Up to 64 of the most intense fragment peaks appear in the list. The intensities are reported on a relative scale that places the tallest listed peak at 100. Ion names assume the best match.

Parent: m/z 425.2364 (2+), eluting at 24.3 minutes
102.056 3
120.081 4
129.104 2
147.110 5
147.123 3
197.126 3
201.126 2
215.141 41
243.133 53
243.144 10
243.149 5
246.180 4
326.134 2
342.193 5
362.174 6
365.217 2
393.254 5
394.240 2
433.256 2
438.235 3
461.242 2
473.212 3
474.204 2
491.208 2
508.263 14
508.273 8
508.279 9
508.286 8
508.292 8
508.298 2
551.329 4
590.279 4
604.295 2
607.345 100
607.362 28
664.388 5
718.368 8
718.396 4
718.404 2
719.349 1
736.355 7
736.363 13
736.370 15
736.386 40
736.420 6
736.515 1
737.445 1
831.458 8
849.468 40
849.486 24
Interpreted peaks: 147.11 [y1 +K]; 246.18 [y2 +V]; 393.25 [y3 +F]; 508.28 [y4 +D]; 607.35 [y5 +V]; 736.39 [y6 +E]; 243.13 [b2 +LE]; 604.30 [b5 +VDF]; 718.37 [y6-H2O]; 719.35 [y6-NH3]; 215.14 [a2]; 849.47 [precursor]; 362.17 [int. VDF]; 461.24 [int. VDFV]; 102.06 [imm. E]; 120.08 [imm. F]
Peptide: LEVDFVK (high)
Chemical formula: C40H64N8O12 | Calculated mass: 848.4644 Da | Precursor error: -7.2 ppm | Explained intensity: 61% | Backbone bonds with an ion: 6 of 6 | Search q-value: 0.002 | Source protein: Peptidase M60 domain-containing protein (X801_01847, A0A1S8X6G5) | Taxon: Opisthorchis viverrini | Neutral mass: 848.458 Da | Residues whose order the peaks leave open: none

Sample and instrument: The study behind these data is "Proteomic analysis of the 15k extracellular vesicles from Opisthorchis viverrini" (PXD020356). Sample origin: Opisthorchis viverrini. The study characterises the proteome of the larger extracellular vesicles (microvesicles pelleting at 15,000 g) released by the liver fluke Opisthorchis viverrini. Vesicles were split into surface-exposed peptides, luminal cargo and membrane-associated proteins, and each fraction was analysed by LC-MS/MS. The sample: material: extracellular vesicles pelleting at 15,000 g (microvesicles); extract: EV cargo (luminal) proteins. Digestion: trypsin. The spectra were recorded on TripleTOF 6600.